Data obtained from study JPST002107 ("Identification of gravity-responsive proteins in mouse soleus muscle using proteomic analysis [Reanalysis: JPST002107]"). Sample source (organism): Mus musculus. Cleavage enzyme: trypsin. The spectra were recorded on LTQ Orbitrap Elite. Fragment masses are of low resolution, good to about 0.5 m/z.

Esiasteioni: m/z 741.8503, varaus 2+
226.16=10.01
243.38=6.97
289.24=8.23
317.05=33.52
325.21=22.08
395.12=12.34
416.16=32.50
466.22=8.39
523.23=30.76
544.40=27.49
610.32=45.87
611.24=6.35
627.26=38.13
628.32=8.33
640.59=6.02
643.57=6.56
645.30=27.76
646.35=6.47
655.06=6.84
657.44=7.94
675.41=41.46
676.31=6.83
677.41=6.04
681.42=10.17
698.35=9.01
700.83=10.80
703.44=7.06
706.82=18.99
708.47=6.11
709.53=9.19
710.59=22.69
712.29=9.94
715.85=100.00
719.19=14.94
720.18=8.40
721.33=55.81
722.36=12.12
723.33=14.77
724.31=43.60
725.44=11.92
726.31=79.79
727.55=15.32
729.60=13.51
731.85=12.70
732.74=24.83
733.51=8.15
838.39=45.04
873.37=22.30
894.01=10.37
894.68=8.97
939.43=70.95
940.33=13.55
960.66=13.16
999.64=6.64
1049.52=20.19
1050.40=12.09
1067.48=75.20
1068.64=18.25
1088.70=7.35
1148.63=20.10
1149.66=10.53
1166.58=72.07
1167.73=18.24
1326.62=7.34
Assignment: (+57.02)-VC(+57.02)VQTVESGAM(+15.99)TK - 0.85
Mods: carbamidomethylation on the N-terminus, carbamidomethylation on C2 and oxidation on M11; Elemental formula: C59H103N17O23S2; Monoisotopic mass: 1481.6854 Da; Error: +0.4 ppm; Backbone bonds with an ion: 9 of 12; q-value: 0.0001
Assigned peaks: 395.12 -> y3, 466.22 -> y4, 523.23 -> y5, 610.32 -> y6, 838.39 -> y8, 939.43 -> y9, 1067.48 -> y10, 1166.58 -> y11, 1326.62 -> y12, 317.05 -> b2, 416.16 -> b3, 645.30 -> b5, 873.37 -> b7, 1049.52 -> y10-H2O, 1148.63 -> y11-H2O, 627.26 -> b5-H2O, 726.31 -> b6-H2O, 999.64 -> b9-H2O, 289.24 -> a2, 732.74 -> prec-H2O²⁺, 611.24 -> y6+i, 646.35 -> b5+i, 940.33 -> y9+i, 1050.40 -> y10-H2O+i, 1068.64 -> y10+i, 1149.66 -> y11-H2O+i, 1167.73 -> y11+i